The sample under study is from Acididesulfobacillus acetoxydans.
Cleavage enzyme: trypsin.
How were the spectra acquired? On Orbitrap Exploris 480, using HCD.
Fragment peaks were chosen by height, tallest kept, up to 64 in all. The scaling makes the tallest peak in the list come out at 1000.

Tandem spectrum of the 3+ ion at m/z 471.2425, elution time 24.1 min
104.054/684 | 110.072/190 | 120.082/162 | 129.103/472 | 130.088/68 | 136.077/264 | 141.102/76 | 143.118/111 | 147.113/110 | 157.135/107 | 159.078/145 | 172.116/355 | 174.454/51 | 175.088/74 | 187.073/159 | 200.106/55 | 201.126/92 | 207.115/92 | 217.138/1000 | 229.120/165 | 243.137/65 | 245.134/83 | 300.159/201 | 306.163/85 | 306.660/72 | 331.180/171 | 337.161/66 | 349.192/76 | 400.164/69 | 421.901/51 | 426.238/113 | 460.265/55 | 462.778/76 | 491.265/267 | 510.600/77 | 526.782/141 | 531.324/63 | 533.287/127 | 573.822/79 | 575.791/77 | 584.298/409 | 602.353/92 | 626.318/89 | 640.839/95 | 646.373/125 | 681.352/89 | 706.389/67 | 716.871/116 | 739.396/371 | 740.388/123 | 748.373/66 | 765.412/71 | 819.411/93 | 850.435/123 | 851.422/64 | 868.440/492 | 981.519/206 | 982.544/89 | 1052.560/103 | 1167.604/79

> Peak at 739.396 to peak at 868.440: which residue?
The gap comes to 129.044. The residue that fits is glutamate (E), residue mass 129.043.

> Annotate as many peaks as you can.
217.14 a2+, 104.05 imm M, 868.44 y6+, 129.10 y1-H2O+, 584.30 y9++, 739.40 y5+, 491.27 y7++, 136.08 imm Y, 981.52 y7+, 300.16 int IDA, 331.18 y2-H2O+, 229.12 int ID, 187.07 int DA, 159.08 int DA-CO, 526.78 y8++, 850.44 y6-H2O+, 147.11 y1+, 1052.56 y8+, 640.84 y10++, 201.13 int ID-CO, 245.13 b2+, 1167.60 y9+, 575.79 y9-NH3++, 349.19 y2+, 130.09 y1-NH3+, 243.14 int LE, 851.42 y6-NH3+

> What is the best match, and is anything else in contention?
MIDALEYRAW(ox)K, high